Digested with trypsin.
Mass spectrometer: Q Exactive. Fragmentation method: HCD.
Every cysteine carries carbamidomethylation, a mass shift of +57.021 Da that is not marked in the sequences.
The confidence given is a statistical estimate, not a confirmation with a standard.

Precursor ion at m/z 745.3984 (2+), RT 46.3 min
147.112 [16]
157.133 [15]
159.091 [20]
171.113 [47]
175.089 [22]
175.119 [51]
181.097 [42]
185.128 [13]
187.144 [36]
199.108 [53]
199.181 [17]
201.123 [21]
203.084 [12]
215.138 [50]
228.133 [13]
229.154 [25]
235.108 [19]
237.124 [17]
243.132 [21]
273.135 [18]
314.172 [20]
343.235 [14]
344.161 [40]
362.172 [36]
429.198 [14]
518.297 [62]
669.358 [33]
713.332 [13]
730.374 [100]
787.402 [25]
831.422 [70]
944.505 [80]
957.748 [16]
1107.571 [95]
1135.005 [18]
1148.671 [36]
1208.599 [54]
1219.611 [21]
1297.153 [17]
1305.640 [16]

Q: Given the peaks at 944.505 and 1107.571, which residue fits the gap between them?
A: The residue matching the gap of 163.066 is tyrosine (Y), residue mass 163.063.

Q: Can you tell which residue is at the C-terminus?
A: R = arginine.

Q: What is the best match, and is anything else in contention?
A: IAPTYLTPDTIER
Certainty: 99%

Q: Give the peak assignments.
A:
- a2, 157.133
- internal PT-CO, 171.113
- y1, 175.119
- internal PT-H2O, 181.097
- b2, 185.128
- internal LT-CO, 187.144
- internal PT, 199.108
- internal LT, 215.138
- internal IE, 243.132
- internal PTY-H2O, 344.161
- internal PTY, 362.172
- y4, 518.297
- y6, 730.374
- y7, 831.422
- y8, 944.505
- y9, 1107.571